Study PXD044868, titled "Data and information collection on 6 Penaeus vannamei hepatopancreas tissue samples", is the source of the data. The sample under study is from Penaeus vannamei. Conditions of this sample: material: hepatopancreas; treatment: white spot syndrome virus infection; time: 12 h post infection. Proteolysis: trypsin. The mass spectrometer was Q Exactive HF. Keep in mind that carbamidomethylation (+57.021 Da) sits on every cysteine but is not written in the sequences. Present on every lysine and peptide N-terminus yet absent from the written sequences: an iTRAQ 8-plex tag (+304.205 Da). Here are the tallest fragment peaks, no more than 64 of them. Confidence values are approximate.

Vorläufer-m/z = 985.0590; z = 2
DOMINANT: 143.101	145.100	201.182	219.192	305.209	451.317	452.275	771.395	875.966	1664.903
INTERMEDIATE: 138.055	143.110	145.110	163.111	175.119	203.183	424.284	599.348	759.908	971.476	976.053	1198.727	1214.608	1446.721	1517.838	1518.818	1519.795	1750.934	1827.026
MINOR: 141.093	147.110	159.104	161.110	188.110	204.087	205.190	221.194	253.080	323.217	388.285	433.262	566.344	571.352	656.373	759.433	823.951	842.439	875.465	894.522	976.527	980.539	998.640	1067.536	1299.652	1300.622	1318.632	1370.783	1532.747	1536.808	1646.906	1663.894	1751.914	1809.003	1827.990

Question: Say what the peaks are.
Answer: y1 +K 451.317, y2 +D 566.344, y3 +K 998.640, y5 +AE 1198.727, y7 +GD 1370.783, y8 +F 1517.838, y8(2+) 759.433, b1 +F 452.275, b2 +F 599.348, b3 +G 656.373, b4 +D 771.395, b5 +A 842.439, b6 +E 971.476, b8 +KD 1518.818, b8(2+) 759.908, a1 424.284, a2 571.352, precursor-18(2+) 976.053

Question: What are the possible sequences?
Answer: FFGDAEKDK
Reliability: very high, 99%
Runners-up: n/a

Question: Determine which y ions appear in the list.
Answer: y1, y2, y3, y5, y7 and y8.